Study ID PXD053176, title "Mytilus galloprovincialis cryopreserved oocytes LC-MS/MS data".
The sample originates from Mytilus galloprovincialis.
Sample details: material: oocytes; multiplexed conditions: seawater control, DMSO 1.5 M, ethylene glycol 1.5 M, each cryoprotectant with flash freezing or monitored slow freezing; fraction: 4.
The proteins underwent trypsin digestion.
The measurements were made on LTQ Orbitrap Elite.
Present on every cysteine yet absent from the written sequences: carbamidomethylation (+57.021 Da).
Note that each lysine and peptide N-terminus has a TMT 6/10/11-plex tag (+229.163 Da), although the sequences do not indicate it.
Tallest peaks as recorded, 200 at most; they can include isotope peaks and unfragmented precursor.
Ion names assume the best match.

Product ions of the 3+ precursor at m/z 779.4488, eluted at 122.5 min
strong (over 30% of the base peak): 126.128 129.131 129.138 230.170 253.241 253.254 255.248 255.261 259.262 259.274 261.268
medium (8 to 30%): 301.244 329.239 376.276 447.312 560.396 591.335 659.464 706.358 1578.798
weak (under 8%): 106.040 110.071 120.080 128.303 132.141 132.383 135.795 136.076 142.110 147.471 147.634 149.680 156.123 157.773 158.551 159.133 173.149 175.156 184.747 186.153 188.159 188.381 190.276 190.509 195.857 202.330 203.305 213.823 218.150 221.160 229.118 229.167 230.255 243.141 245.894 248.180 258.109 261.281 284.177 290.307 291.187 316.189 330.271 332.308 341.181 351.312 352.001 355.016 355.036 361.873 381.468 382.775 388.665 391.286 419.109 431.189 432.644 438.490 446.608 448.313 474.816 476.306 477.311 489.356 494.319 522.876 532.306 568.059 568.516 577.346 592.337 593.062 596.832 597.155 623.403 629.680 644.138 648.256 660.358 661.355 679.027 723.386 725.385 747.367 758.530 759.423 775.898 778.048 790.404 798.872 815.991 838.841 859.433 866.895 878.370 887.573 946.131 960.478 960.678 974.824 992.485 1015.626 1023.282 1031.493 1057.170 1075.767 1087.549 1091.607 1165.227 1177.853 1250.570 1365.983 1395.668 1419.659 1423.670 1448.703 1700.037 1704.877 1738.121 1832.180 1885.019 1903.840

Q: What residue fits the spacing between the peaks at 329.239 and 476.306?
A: The distance between the peaks is 147.067, which fits the residue mass of phenylalanine (F), 147.068.

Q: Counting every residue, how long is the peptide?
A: The peptide is 14 residues long.

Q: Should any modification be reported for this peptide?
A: Yes, namely deamidation on N3.

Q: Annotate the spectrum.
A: 376.276 y(1) | 447.312 y(2) | 560.396 y(3) | 659.464 y(4) | 758.530 y(5) | 887.573 y(6) | 1015.626 y(7) | 815.991 y(10)++ | 329.239 b(1) | 476.306 b(2) | 591.335 b(3) | 706.358 b(4) | 532.306 b(5)++ | 596.832 b(6)++ | 661.355 b(7)++ | 725.385 b(8)++ | 1578.798 b(9) | 301.244 a(1) | 120.080 imm(F) | 230.170 cleaved tag | 126.128 reporter ion | 129.131 reporter ion | 129.138 reporter ion | 448.313 y(2) isotope | 477.311 b(2) isotope | 592.337 b(3) isotope

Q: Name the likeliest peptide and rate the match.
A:
1. VFN(deam)DKEEQEVVIAK | very high

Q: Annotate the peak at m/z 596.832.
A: The peak at m/z 596.832 is assigned to b(6)++, which represents the first 6 residues (VFNDKE), charge 2+.

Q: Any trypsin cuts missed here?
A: Cleavage did not occur after K5; the total is 1.

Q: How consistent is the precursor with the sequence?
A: Error in ppm: +0.1 (calculated m/z 779.4487).